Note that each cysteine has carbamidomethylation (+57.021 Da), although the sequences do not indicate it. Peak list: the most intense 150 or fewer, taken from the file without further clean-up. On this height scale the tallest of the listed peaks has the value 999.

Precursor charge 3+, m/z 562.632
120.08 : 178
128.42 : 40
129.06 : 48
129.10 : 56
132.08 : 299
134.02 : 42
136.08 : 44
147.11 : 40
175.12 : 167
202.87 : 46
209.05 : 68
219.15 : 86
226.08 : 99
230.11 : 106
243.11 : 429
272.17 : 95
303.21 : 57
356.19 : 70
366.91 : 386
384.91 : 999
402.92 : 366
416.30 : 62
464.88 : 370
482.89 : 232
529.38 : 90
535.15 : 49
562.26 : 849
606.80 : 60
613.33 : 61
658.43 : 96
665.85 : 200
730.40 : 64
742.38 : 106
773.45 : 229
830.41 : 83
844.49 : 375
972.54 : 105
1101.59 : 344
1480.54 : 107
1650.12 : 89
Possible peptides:
1) NQITQEQADELIKR, probability 0.99
Mods: none
Explained intensity: 32%
Bonds covered: 11 of 13
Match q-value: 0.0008
From protein: Phosphagen kinase C-terminal domain-containing protein (GSPATT00017123001, A0DI85)
Position in protein: 189-202
Measured neutral mass: 1684.874 Da
Order not shown by the fragments: N1-Q2, T4-Q5
Assignments:
mz,ion
175.12,y1
226.08,b2-NH3
243.11,b2
303.21,y2
356.19,b3
416.30,y3
529.38,y4
658.43,y5
665.85,y11²⁺
773.45,y6
844.49,y7
972.54,y8
1101.59,y9

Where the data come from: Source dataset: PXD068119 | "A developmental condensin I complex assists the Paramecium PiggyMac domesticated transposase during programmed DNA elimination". Origin (species): Paramecium tetraurelia. The peptides result from digestion with trypsin. The spectra were recorded on timsTOF Pro 2.